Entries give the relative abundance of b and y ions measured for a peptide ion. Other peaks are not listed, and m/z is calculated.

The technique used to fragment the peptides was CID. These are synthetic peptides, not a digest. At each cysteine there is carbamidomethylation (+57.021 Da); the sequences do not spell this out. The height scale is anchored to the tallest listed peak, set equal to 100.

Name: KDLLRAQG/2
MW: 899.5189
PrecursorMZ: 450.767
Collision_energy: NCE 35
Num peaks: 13
244.13 8 b(2)+
275.14 2 y(3)+
349.22 1 b(6)++
357.21 9 b(3)+
386.72 2 y(7)++
413.25 13 b(7)++
431.24 11 y(4)+
470.30 3 b(4)+
544.32 22 y(5)+
626.40 4 b(5)+
657.40 50 y(6)+
697.44 4 b(6)+
772.43 100 y(7)+

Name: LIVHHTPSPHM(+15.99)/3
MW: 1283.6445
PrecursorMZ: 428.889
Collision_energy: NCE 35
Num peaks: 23
166.05 8 y(1)+
200.59 5 y(3)++
227.18 29 b(2)+
292.63 14 y(5)++
300.68 1 b(5)++
303.11 2 y(2)+
326.24 4 b(3)+
343.15 7 y(6)++
351.21 32 b(6)++
400.16 7 y(3)+
411.68 7 y(7)++
443.25 2 b(8)++
463.30 2 b(4)+
480.21 11 y(8)++
487.20 2 y(4)+
529.75 100 y(9)++
560.31 21 b(10)++
584.25 22 y(5)+
586.29 19 y(10)++
600.36 4 b(5)+
685.30 4 y(6)+
701.41 4 b(6)+
822.36 6 y(7)+

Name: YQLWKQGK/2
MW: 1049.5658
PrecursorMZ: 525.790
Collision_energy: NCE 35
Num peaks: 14
204.13 3 y(2)+
292.13 49 b(2)+
332.19 7 y(3)+
380.23 3 y(6)++
405.21 14 b(3)+
444.26 10 y(7)++
460.29 14 y(4)+
591.29 5 b(4)+
646.37 41 y(5)+
719.39 1 b(5)+
759.45 100 y(6)+
847.45 5 b(6)+
887.51 2 y(7)+
904.47 3 b(7)+

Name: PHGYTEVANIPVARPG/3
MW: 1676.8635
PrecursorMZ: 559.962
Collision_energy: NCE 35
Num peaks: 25
173.09 2 y(2)+
298.68 39 y(6)++
329.19 2 y(3)+
343.15 1 b(6)++
355.22 2 y(7)++
392.68 1 b(7)++
400.23 5 y(4)+
428.20 3 b(8)++
485.22 34 b(9)++
497.30 2 y(10)++
499.30 7 y(5)+
541.77 79 b(10)++
590.29 2 b(11)++
596.35 100 y(6)+
639.83 2 b(12)++
675.35 5 b(13)++
685.29 2 b(6)+
709.44 2 y(7)+
753.40 16 b(14)++
784.36 2 b(7)+
801.92 1 b(15)++
823.48 1 y(8)+
855.40 2 b(8)+
969.44 8 b(9)+
1082.53 13 b(10)+

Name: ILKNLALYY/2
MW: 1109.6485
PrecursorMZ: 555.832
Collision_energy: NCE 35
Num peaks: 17
182.08 14 y(1)+
227.18 10 b(2)+
345.14 83 y(2)+
355.27 2 b(3)+
383.76 2 b(7)++
442.75 4 y(7)++
458.23 12 y(3)+
465.29 35 b(8)++
469.31 2 b(4)+
529.27 11 y(4)+
582.40 17 b(5)+
653.43 26 b(6)+
756.39 4 y(6)+
766.52 100 b(7)+
884.49 46 y(7)+
929.58 51 b(8)+
997.57 4 y(8)+

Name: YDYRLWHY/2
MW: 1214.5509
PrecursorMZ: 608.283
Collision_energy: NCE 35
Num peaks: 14
279.10 2 b(2)+
319.14 8 y(2)+
356.18 2 b(5)++
387.71 8 y(5)++
469.24 100 y(6)++
505.22 3 y(3)+
517.75 61 b(7)++
526.75 23 y(7)++
598.26 4 b(4)+
711.35 4 b(5)+
774.40 2 y(5)+
897.43 17 b(6)+
937.47 3 y(6)+
1034.48 3 b(7)+

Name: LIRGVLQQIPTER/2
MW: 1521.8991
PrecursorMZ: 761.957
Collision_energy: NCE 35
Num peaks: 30
227.18 2 b(2)+
304.16 4 y(2)+
326.73 7 b(6)++
372.21 1 y(6)++
383.28 17 b(3)+
390.76 2 b(7)++
405.21 3 y(3)+
440.30 6 b(4)+
454.79 2 b(8)++
492.78 2 y(8)++
502.26 73 y(4)+
511.33 7 b(9)++
539.37 8 b(5)+
542.31 1 y(9)++
610.38 2 b(11)++
615.35 28 y(5)+
648.87 21 y(11)++
652.45 14 b(6)+
674.90 3 b(12)++
705.41 12 y(12)++
743.40 46 y(6)+
780.51 11 b(7)+
871.46 25 y(7)+
908.57 31 b(8)+
984.55 43 y(8)+
1021.65 100 b(9)+
1083.62 11 y(9)+
1140.64 73 y(10)+
1219.75 6 b(11)+
1348.79 58 b(12)+

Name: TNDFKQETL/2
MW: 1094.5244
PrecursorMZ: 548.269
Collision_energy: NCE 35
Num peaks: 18
216.10 27 b(2)+
233.15 41 y(2)+
331.12 24 b(3)+
362.19 2 y(3)+
432.20 6 b(7)++
440.72 2 y(7)++
478.19 20 b(4)+
482.72 100 b(8)++
490.25 9 y(4)+
497.75 7 y(8)++
606.29 6 b(5)+
618.35 30 y(5)+
734.35 9 b(6)+
765.41 35 y(6)+
863.39 45 b(7)+
880.44 74 y(7)+
964.44 24 b(8)+
994.48 1 y(8)+

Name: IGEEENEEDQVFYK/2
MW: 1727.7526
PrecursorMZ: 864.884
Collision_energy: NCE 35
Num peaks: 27
300.16 7 b(3)+
310.18 31 y(2)+
429.20 13 b(4)+
457.24 97 y(3)+
556.31 44 y(4)+
558.24 18 b(5)+
586.27 2 y(9)++
672.28 12 b(6)+
684.37 48 y(5)+
715.31 7 y(11)++
779.83 11 y(12)++
799.40 70 y(6)+
801.33 22 b(7)+
808.34 19 y(13)++
928.44 100 y(7)+
930.37 19 b(8)+
1045.40 35 b(9)+
1057.48 66 y(8)+
1171.53 98 y(9)+
1173.45 20 b(10)+
1272.52 68 b(11)+
1300.57 50 y(10)+
1419.59 32 b(12)+
1429.61 26 y(11)+
1558.65 3 y(12)+
1582.65 17 b(13)+
1615.68 5 y(13)+

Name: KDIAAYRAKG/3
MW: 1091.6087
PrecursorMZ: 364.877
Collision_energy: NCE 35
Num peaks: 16
297.67 3 y(5)++
331.68 2 b(6)++
333.19 5 y(6)++
357.21 3 b(3)+
368.71 11 y(7)++
409.73 3 b(7)++
425.25 48 y(8)++
428.25 5 b(4)+
431.27 7 y(4)+
445.25 5 b(8)++
482.76 100 y(9)++
499.29 3 b(5)+
509.30 8 b(9)++
594.34 5 y(5)+
665.37 8 y(6)+
736.41 11 y(7)+

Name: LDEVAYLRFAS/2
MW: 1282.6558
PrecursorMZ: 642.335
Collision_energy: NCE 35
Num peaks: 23
229.12 11 b(2)+
324.16 9 y(3)+
358.16 15 b(3)+
414.22 2 y(7)++
457.23 22 b(4)+
463.76 2 y(8)++
480.26 52 y(4)+
480.76 12 b(8)++
528.27 26 b(5)+
554.30 30 b(9)++
585.79 3 y(10)++
589.81 100 b(10)++
593.34 42 y(5)+
691.33 24 b(6)+
756.40 66 y(6)+
804.41 25 b(7)+
827.44 66 y(7)+
926.51 14 y(8)+
960.51 44 b(8)+
1055.55 8 y(9)+
1107.58 18 b(9)+
1170.58 1 y(10)+
1178.62 4 b(10)+

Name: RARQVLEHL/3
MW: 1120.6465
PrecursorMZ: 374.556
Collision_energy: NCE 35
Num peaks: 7
132.10 4 y(1)+
192.63 2 b(3)++
269.16 2 y(2)+
362.73 5 b(6)++
427.25 68 b(7)++
495.78 100 b(8)++
511.29 1 y(4)+

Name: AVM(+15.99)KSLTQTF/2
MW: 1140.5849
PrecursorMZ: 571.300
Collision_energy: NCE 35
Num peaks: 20
166.09 9 y(1)+
171.11 6 b(2)+
267.13 62 y(2)+
318.15 16 b(3)+
395.19 31 y(3)+
438.24 9 b(8)++
446.24 16 b(4)+
486.25 62 y(8)++
488.76 100 b(9)++
496.24 72 y(4)+
533.28 9 b(5)+
535.78 6 y(9)++
609.32 9 y(5)+
646.36 100 b(6)+
696.36 12 y(6)+
747.41 44 b(7)+
824.45 22 y(7)+
875.47 81 b(8)+
971.49 41 y(8)+
976.51 25 b(9)+